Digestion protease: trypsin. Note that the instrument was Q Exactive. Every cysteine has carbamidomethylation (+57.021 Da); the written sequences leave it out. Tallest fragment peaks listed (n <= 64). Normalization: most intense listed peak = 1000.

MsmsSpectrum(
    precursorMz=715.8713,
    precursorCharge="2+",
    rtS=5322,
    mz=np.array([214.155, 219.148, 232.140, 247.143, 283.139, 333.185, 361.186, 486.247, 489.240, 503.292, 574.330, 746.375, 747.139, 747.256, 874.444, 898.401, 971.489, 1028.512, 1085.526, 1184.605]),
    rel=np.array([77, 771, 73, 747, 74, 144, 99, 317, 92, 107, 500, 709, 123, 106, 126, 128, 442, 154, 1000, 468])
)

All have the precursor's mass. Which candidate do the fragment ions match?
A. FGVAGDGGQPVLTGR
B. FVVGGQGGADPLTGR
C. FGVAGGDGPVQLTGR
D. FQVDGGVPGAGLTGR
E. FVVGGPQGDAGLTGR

E fits best.

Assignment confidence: 99%
Fragment annotation:
232.140 y2
333.185 y3
503.292 y5
574.330 y6
746.375 y8
874.444 y9
971.489 y10
486.247 y10(2+)
1028.512 y11
1085.526 y12
1184.605 y13
247.143 b2
219.148 a2
283.139 int GPQ